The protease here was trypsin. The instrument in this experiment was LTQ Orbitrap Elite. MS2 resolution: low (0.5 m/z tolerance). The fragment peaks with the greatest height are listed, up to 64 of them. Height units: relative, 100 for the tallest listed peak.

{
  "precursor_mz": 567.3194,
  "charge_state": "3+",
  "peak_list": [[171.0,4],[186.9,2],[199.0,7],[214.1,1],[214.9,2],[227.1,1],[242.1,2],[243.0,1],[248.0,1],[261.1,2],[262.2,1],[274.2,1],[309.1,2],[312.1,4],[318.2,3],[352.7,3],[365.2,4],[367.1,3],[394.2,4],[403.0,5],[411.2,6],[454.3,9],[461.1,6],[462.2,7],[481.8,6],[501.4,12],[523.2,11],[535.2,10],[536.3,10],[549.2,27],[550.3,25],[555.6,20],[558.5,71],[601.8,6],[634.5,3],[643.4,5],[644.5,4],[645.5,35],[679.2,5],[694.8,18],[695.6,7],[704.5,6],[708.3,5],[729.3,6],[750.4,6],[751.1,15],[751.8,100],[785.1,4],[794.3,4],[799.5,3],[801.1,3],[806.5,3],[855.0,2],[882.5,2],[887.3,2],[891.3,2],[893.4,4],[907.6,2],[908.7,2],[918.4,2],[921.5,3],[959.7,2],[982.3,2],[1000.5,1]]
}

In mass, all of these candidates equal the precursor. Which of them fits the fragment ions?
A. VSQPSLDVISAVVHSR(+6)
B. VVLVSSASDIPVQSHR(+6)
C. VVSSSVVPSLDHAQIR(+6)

B
The b and y ion matches total 4 for A, 13 for B and 4 for C.

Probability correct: 0.99
Peak labels: 318.2: y2 | 729.3: y6 | 523.2: y9²⁺ | 558.5: y10²⁺ | 601.8: y11²⁺ | 645.5: y12²⁺ | 694.8: y13²⁺ | 751.8: y14²⁺ | 501.4: y14³⁺ | 801.1: y15²⁺ | 199.0: b2 | 312.1: b3 | 411.2: b4 | 535.2: b11²⁺ | 549.2: y10-H2O²⁺ | 171.0: a2